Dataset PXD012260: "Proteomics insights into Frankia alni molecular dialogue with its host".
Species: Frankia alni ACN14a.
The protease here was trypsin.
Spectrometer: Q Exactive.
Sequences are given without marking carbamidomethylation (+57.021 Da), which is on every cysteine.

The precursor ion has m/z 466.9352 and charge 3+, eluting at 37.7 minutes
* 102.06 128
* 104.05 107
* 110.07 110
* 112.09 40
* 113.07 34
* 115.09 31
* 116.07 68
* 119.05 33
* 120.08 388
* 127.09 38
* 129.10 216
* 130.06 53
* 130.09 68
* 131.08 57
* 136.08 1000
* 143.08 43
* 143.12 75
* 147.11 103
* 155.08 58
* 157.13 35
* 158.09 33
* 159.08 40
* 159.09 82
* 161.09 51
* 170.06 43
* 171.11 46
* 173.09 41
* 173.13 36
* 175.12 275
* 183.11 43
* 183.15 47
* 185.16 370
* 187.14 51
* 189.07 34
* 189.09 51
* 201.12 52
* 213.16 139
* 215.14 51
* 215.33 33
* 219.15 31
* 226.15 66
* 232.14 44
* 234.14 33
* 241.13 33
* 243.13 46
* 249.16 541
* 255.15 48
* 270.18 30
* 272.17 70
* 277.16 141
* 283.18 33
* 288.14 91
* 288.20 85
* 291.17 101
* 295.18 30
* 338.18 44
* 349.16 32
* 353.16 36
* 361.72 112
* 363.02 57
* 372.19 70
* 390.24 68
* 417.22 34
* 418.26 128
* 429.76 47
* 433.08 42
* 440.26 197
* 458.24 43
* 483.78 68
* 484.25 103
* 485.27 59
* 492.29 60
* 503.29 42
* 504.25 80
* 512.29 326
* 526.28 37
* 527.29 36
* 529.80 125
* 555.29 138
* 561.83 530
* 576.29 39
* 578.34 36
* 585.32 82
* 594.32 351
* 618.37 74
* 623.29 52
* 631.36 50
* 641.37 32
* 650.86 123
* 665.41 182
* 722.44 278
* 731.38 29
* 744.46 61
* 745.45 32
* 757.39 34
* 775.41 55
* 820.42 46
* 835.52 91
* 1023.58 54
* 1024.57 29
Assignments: 175.12: y1 +R; 272.17: y2 +P; 440.26: y4 +PA; 665.41: y6 +PK; 722.44: y7 +G; 361.72: y7++; 835.52: y8 +L; 418.26: y8++; 483.78: y9++ +M; 1023.58: y10 +G; 512.29: y10++; 561.83: y11++ +V; 618.37: y12++ +L; 277.16: b2 +YL; 158.09: y1-NH3; 255.15: y2-NH3; 249.16: a2; 127.09: int GP-CO; 143.12: int LG-CO; 155.08: int GP; 171.11: int LG; 185.16: int LV-CO; 189.07: int GM; 213.16: int LV; 226.15: int PK; 270.18: int LVG; 283.18: int GPK; 288.14: int VGM; 104.05: M immonium; 112.09: R-NH3 immonium; 136.08: Y immonium
Proposed sequence: YLVGMLGPKPAPR [99%]
Modifications: none
Calculated monoisotopic mass: 1397.7853 Da
Error: -1.1 ppm
Bond coverage: 10 of 12
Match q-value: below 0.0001
Order taken from the database: P8-K9, P10-A11